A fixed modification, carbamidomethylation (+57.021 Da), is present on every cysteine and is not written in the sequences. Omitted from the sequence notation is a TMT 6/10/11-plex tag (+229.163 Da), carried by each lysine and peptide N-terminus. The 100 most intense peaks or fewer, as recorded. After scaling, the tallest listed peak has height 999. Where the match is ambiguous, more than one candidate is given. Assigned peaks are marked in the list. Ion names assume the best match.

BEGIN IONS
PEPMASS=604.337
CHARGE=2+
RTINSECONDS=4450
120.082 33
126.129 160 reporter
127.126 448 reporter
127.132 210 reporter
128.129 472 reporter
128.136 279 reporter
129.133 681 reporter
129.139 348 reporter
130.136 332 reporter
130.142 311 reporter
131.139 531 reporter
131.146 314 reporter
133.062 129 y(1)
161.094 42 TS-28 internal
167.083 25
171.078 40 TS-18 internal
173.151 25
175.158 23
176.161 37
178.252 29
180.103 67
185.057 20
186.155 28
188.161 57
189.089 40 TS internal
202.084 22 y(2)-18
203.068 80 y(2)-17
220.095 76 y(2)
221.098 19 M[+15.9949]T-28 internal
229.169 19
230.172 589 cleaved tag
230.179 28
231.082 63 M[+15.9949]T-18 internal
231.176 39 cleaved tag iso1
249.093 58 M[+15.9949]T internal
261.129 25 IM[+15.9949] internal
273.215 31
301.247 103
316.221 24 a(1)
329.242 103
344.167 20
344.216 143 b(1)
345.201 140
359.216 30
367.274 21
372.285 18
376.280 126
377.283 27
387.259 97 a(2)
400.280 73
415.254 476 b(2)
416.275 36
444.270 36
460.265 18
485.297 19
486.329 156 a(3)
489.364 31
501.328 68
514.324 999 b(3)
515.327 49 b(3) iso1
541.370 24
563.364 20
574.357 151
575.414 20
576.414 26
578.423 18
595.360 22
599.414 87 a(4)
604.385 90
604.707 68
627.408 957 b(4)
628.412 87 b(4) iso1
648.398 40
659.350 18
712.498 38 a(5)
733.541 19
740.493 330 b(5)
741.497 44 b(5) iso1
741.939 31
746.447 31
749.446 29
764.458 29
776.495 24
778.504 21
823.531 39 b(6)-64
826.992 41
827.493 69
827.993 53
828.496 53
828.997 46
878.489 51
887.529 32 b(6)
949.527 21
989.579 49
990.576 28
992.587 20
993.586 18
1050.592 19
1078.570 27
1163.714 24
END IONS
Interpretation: NAVIIM[+15.9949]TSN
P(correct): 99%
Calculated monoisotopic mass: 1206.6481 Da
Bonds covered: 8 of 8
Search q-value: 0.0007
Organism: Desulfitobacterium hafniense
Peptide ends: one end was not made by the enzyme
Residues whose order the peaks leave open: none

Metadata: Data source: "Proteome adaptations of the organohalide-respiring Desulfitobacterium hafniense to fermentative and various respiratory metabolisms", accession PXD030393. Species sampled: Desulfitobacterium hafniense DCB-2. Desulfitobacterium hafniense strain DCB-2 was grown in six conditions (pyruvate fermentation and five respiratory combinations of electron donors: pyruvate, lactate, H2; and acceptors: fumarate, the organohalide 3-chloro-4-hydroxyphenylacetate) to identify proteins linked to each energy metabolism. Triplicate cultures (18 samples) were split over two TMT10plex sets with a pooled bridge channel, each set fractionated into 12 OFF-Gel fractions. Conditions of this sample: strain: DCB-2; material: cells; extract: OFF-Gel peptide fraction; fraction: 07. The peptides result from digestion with trypsin. The spectra come from Orbitrap Fusion Lumos, and fragmentation was by HCD.